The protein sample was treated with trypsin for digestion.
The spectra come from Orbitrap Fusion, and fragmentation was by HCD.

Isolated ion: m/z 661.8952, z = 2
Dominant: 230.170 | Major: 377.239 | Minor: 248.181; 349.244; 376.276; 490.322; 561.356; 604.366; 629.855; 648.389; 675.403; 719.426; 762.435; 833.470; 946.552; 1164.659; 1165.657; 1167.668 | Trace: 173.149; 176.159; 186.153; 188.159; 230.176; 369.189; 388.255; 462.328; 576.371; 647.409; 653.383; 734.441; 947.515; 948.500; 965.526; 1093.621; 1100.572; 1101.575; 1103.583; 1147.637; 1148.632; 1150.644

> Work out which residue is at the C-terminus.
Lysine [K].

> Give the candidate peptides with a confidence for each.
(tmt)-FLNASANK(tmt)
Probability: 99%

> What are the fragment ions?
230.17 cleaved tag, 377.24 b1, 490.32 b2, 604.37 b3, 349.24 a1, 833.47 b6, 648.39 y4, 675.40 b4, 376.28 y1, 762.44 b5, 719.43 y5, 946.55 y7, 561.36 y3, 462.33 a2, 947.52 b7, 647.41 a4, 653.38 prec-NH3++, 734.44 a5, 576.37 a3

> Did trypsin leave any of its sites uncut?
There are none.

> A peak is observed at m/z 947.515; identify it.
That peak, m/z 947.515, is b7: the first 7 residues (FLNASAN), charge 1+.